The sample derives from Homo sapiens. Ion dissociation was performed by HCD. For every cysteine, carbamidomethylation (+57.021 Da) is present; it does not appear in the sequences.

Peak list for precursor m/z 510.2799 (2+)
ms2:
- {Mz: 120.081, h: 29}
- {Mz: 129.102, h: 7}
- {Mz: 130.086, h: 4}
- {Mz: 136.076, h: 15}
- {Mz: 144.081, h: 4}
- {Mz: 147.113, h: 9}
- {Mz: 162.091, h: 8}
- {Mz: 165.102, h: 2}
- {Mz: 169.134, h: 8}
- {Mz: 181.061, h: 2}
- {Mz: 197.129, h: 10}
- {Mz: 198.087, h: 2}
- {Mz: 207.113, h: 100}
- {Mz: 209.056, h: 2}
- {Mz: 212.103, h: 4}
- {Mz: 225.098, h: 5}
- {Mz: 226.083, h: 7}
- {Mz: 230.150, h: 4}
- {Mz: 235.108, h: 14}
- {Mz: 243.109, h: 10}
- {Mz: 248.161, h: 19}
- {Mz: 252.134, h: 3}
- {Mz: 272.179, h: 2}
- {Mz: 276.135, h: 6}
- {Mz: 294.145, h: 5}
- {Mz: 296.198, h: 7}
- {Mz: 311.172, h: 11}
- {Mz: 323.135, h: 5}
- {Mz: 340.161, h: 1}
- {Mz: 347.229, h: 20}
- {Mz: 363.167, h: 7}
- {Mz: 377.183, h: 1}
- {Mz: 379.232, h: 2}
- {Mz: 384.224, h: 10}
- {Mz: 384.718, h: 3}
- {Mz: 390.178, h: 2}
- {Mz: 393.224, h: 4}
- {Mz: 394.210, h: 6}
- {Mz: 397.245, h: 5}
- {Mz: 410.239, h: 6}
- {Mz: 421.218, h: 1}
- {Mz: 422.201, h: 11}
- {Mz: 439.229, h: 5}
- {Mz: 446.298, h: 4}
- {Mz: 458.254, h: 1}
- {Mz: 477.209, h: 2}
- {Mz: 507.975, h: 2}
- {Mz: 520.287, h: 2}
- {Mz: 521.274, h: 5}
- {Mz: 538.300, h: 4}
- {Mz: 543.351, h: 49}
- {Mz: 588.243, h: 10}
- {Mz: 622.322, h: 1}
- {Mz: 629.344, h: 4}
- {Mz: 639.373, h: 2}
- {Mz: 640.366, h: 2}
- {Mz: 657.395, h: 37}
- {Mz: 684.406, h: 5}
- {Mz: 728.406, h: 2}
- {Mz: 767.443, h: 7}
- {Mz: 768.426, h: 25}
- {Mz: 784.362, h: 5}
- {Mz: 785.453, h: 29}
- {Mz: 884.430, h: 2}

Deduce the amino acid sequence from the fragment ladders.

The precursor m/z of 510.2799 at charge 2+ translates to a neutral mass of 1018.545 Da.

With water plus a proton (19.018) as the starting point, the y ladder from the C-terminus reads:
y1 147.113: +128.095 = K
y2 248.161: +101.048 = T
y3 347.229: +99.068 = V
y4 446.298: +99.069 = V
y5 543.351: +97.053 = P
y6 657.395: +114.044 = N
y7 785.453: +128.058 = Q
Between the last y ion and the whole peptide (MH+): 234.10 = a gap that fits A + Y, or F + S, or H + P (order open)

b series (read from the N-terminus; start 1.007, a proton):
b2 235.108: +234.101 = a gap that fits A + Y, or F + S, or H + P (order open)
b3 363.167: +128.059 = Q
b4 477.209: +114.042 = N

So far the sequence reads [gap 234.101]QNPVVTK, with masses in place of the unread parts.

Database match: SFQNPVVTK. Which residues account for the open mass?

SF accounts for the 234.101 gap (calc. 234.100).
Whole peptide: calculated 1018.545 Da, measured 1018.545.

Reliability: very high, 99%
Assignments: {"imm. F": 120.081, "y1-H2O": 129.102, "y1-NH3": 130.086, "y1": 147.113, "int. PV-CO": 169.134, "int. PV": 197.129, "a2": 207.113, "int. NP": 212.103, "y2-H2O": 230.150, "b2": 235.108, "int. QN": 243.109, "y2": 248.161, "y5²⁺": 272.179, "int. FQ": 276.135, "int. PVV": 296.198, "int. NPV": 311.172, "int. QNP": 340.161, "y3": 347.229, "b3": 363.167, "y7-H2O²⁺": 384.224, "y7-NH3²⁺": 384.718, "int. FQN": 390.178, "int. PVVT": 397.245, "int. NPVV": 410.239, "int. QNPV": 439.229, "y4": 446.298, "y8-NH3²⁺": 458.254, "b4": 477.209, "y5": 543.351, "y6-NH3": 640.366, "y6": 657.395, "y7-H2O": 767.443, "y7-NH3": 768.426, "y7": 785.453}